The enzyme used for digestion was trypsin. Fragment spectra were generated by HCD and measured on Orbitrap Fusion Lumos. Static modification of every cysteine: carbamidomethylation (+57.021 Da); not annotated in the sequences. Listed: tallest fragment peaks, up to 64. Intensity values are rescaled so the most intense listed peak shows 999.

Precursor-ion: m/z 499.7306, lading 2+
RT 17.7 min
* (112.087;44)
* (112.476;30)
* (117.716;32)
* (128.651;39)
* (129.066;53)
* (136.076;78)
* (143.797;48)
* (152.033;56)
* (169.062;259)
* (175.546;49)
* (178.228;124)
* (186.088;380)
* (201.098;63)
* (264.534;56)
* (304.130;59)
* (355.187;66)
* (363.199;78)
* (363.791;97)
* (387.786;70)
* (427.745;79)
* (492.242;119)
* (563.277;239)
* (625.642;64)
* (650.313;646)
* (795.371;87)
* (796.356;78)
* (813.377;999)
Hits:
* GQYSAETSR - 0.99
Modified residues: none
Formula: C40H63N13O17
Theoretical neutral mass: 997.4465 Da
Precursor error: +0.2 ppm
Cleavages seen: 5 of 8
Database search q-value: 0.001
Observed mass: 997.447 Da
Order not fixed by the main ion series: G1-Q2, T7-R9
Assignments: {"112.087": "immonium R-NH3", "136.076": "immonium Y", "169.062": "b2-NH3", "186.088": "b2", "363.199": "y3", "492.242": "y4", "563.277": "y5", "650.313": "y6", "795.371": "y7-H2O", "796.356": "y7-NH3", "813.377": "y7"}